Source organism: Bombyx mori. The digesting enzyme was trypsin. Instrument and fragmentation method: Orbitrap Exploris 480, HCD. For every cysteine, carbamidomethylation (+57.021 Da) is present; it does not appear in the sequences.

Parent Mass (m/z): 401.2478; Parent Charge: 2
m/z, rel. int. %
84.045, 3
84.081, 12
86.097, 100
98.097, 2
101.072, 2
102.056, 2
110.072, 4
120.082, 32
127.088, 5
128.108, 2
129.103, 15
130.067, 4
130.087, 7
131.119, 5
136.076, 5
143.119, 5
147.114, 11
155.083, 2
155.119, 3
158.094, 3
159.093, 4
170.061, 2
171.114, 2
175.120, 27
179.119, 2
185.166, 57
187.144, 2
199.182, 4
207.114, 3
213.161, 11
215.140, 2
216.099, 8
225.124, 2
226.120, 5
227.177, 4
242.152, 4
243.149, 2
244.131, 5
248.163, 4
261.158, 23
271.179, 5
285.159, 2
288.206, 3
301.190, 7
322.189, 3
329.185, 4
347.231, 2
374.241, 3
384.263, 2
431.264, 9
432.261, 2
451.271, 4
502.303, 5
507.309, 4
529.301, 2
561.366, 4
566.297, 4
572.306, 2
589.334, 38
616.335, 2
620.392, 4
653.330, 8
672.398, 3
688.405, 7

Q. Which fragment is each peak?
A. 84.081 (Imm-K-NH3), 86.097 (Imm-L/I), 129.103 (y1-H2O), 130.087 (y1-NH3), 143.119 (internal GI-CO), 147.114 (y1), 171.114 (internal GI), 185.166 (a2), 213.161 (b2), 216.099 (internal SAG), 242.152 (internal AGI), 243.149 (y2-H2O), 244.131 (y2-NH3), 261.158 (y2), 285.159 (internal GIN), 329.185 (internal SAGI), 374.241 (y3), 431.264 (y4), 502.303 (y5), 572.306 (y6-NH3), 589.334 (y6), 688.405 (y7)

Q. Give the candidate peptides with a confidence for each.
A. LVSAGINK
Reliability: very strong, 99%